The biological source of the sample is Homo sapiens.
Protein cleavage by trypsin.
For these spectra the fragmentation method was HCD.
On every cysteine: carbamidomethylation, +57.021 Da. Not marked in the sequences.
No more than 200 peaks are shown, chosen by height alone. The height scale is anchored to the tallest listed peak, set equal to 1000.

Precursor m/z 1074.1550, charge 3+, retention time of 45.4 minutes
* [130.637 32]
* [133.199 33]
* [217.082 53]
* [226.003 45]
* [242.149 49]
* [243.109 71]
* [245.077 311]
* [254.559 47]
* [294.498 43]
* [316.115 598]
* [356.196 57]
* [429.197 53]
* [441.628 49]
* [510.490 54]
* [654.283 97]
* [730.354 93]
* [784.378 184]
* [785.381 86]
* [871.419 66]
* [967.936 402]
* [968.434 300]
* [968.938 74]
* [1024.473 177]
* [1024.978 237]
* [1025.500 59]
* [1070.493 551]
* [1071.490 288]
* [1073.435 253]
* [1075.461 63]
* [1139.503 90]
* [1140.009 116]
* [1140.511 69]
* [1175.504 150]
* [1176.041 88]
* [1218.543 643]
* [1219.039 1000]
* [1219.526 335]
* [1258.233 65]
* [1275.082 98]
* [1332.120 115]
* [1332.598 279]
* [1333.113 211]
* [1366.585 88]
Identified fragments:
- 730.354: y6
- 1070.493: y9 +PQD
- 967.936: y18++
- 1024.473: y19++ +L
- 1139.503: y21++ +DD
- 1218.543: y23++ +SA
- 1275.082: y24++ +I
- 1332.120: y25++ +N
- 245.077: b2 +DE
- 316.115: b3 +A
- 429.197: b4 +L
- 784.378: b7 +QNI
- 871.419: b8 +S
- 1332.598: y12-NH3
- 654.283: b6-NH3
- 217.082: a2
- 242.149: int. LQ
- 243.109: int. QN
- 356.196: int. LQN
- 785.381: b7 isotope
- 968.434: y18++ isotope
- 968.938: y18++ 2nd isotope
- 1024.978: y19++ isotope
- 1071.490: y9 isotope
- 1140.009: y21++ isotope
- 1140.511: y21++ 2nd isotope
- 1219.039: y23++ isotope
Best candidate: DEALQNISADDLPDSASQAAHPQDSAFSYR as its M+1 isotope
How sure: 0.90
Other candidates: none
Elemental formula: C135H203N39O53 | Share of listed intensity explained: 79% | From protein: GTPase-activating protein and VPS9 domain-containing protein 1 (GAPVD1, Q14C86) | Position in protein: 1089-1118 | Protein's organism: Homo sapiens | Residues the ladder does not order: D1-E2, P13-H21, P22-D24, S25-R30